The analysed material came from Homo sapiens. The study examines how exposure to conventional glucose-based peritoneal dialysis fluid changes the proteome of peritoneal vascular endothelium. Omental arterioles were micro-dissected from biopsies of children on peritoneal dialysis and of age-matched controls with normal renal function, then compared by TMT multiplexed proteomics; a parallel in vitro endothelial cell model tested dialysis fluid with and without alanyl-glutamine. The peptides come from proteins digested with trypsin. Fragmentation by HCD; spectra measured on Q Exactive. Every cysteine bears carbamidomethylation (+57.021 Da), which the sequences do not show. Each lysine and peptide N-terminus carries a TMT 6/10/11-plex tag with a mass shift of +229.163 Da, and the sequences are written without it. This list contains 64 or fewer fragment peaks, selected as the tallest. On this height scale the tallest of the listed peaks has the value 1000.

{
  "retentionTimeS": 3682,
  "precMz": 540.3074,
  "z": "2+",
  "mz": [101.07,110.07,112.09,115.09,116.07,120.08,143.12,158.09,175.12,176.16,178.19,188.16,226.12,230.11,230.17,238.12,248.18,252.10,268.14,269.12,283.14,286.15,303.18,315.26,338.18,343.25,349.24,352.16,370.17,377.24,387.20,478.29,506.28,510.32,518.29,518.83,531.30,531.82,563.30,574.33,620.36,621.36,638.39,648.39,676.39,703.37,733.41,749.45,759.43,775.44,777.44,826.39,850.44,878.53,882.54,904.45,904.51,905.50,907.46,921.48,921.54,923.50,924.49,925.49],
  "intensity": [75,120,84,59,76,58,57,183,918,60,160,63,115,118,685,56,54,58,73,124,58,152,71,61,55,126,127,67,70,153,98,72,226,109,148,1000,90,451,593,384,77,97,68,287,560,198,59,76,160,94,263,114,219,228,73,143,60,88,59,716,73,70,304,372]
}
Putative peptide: FEGLTQR
Est. probability: 0.99
Theoretical neutral mass: 1078.5974 Da | Error: +2.6 ppm | Matched intensity: 47% | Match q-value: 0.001 | Protein: Serine/threonine-protein kinase 38-like (STK38L, Q9Y2H1) | Position in protein: 446-452 | Measured neutral mass: 1078.600 Da | Order taken from the database: none
Peak labels:
175.12 y(1)
230.17 whole tag
563.30 b(3)
676.39 b(4)
574.33 y(5)
648.39 a(4)
777.44 b(5)
506.28 b(2)
703.37 y(6)
158.09 y(1)-NH3
759.43 b(5)-H2O
377.24 b(1)
286.15 y(2)-NH3
349.24 a(1)
387.20 y(3)-NH3
531.30 parent-H2O(2+)
905.50 b(6)
112.09 imm(R-NH3)
101.07 imm(Q)
478.29 a(2)
303.18 y(2)
120.08 imm(F)